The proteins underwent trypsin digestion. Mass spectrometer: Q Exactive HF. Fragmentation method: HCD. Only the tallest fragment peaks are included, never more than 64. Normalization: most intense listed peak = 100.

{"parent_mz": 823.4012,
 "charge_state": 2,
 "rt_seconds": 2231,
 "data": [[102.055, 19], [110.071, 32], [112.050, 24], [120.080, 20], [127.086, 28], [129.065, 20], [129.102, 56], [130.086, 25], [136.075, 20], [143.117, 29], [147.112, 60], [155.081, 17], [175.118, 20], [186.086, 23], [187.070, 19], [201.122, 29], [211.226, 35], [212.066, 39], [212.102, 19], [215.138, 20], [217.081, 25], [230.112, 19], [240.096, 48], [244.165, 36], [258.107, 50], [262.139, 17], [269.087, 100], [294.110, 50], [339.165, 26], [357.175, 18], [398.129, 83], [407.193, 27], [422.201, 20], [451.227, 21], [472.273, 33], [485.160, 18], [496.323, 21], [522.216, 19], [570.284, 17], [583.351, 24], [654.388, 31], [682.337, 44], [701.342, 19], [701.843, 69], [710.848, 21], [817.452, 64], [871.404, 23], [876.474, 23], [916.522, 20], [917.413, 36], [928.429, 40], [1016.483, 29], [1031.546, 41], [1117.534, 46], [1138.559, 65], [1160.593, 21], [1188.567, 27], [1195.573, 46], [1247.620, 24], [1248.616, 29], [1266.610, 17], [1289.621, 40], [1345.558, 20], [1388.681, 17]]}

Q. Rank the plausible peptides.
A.
1. EQVTATVDESNPLDK | 0.99

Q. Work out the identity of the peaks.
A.
y1: 147.11
y2: 262.14
y4: 472.27
y8: 917.41
y9: 1016.48
y10: 1117.53
y11: 1188.57
y12: 1289.62
y13: 1388.68
b2: 258.11
b3: 357.18
y1-H2O: 129.10
y1-NH3: 130.09
b2-H2O: 240.10
b3-H2O: 339.17
a1: 102.06
a2: 230.11